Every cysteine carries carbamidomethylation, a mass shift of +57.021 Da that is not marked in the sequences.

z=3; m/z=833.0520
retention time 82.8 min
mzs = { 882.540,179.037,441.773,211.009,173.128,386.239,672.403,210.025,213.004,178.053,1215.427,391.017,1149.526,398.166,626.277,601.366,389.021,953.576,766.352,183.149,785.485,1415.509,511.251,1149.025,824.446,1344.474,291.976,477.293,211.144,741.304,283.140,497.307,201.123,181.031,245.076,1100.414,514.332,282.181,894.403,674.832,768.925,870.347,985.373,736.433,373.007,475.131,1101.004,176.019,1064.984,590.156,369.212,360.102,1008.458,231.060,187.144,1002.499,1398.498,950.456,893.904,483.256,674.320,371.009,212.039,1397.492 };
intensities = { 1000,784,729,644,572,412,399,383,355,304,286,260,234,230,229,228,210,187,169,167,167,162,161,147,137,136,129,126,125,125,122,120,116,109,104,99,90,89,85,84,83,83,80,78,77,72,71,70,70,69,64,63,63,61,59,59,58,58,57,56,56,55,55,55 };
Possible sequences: {"SLPANDLDDEDDDEAPLASKPAAK": "very likely, 90%"}
PTMs: none
Formula: C104H165N27O44
Calculated mass: 2496.1504 Da
Error: -6.5 ppm
Matched intensity: 51%
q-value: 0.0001
Order not shown by the fragments: S1-L2, P3-A4, D6-L7, D8-E14, P21-K24
Peak identities:
* 173.128 = a2
* 201.123 = b2
* 282.181 = int. LPA
* 283.140 = int. PAN
* 360.102 = int. DDE
* 369.212 = b4
* 386.239 = y4
* 398.166 = int. PAND
* 441.773 = y9^2+
* 475.131 = int. DDED
* 477.293 = y10^2+
* 483.256 = b5
* 497.307 = y5-NH3
* 511.251 = int. PANDL
* 514.332 = y5
* 601.366 = y6
* 626.277 = int. PANDLD
* 672.403 = y7
* 766.352 = y22^3+
* 785.485 = y8
* 882.540 = y9
* 893.904 = y17^2+
* 894.403 = y17^2+ isotope
* 953.576 = y10
* 1064.984 = y20^2+
* 1149.025 = y22^2+
* 1149.526 = y22^2+ isotope

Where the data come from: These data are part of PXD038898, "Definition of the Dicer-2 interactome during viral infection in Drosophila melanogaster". The origin of the sample is Drosophila melanogaster. The sample: material: whole adult flies; extract: anti-GFP immunoprecipitate. Enzyme used for proteolysis: trypsin. Acquisition instrument: Q Exactive.